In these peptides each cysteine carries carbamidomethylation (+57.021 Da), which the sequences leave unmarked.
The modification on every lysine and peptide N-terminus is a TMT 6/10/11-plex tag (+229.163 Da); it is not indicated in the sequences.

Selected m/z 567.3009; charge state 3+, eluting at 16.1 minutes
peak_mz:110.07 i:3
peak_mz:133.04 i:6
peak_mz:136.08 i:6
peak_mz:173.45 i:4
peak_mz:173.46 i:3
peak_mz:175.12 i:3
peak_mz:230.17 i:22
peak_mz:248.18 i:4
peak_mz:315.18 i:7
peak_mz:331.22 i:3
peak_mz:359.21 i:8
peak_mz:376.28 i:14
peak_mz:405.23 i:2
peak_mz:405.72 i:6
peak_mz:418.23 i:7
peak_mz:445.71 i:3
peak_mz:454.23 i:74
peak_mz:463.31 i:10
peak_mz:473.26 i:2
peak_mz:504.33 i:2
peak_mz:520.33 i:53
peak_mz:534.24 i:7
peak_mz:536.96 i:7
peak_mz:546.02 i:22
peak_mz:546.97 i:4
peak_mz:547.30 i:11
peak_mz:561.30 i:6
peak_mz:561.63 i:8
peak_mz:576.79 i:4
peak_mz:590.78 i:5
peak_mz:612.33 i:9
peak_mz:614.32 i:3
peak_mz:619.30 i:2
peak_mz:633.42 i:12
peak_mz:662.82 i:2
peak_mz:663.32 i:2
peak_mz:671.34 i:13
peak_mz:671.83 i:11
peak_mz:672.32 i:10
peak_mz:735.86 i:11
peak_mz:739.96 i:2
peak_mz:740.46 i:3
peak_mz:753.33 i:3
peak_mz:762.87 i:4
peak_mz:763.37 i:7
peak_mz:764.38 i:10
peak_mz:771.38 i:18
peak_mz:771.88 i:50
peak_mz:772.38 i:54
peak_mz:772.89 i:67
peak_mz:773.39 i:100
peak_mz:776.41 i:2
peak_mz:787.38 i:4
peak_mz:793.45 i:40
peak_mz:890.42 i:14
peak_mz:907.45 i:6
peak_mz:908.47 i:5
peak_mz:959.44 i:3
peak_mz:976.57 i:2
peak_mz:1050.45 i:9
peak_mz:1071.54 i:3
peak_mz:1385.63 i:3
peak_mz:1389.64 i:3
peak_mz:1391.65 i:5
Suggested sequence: ENRYDCLGSK
How sure: near certain
Modified residues: only the fixed ones; Share of listed intensity explained: 43%; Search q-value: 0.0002; From protein: Outer dense fiber protein 1 (ODF1, Q14990); Location: 155-164; Taxon: Homo sapiens; Residues whose order the peaks leave open: none
Ions assigned:
454.23	b5^2
520.33	y3
793.45	y5
230.17	intact tag
890.42	b5-17
376.28	y1
671.34	y9^2
633.42	y4
463.31	y2
1050.45	b6-17
612.33	b3-17
359.21	b1
561.63	precursor-17^3
315.18	b3^2
534.24	b6^2
907.45	b5
133.04	imm C(cam)
561.30	precursor-18^3
136.08	imm Y
590.78	b7^2
908.47	y6
1071.54	y7
331.22	a1
445.71	b5-17^2
614.32	y8^2
619.30	b8^2
473.26	b2

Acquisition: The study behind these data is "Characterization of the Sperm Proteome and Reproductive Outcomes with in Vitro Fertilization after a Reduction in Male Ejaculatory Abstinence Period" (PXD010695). Species: Homo sapiens. Conditions of this sample: material: sperm from semen; clinical group: normal. Proteins were digested with trypsin. Mass spectrometer: Orbitrap Fusion. Fragmentation method: HCD.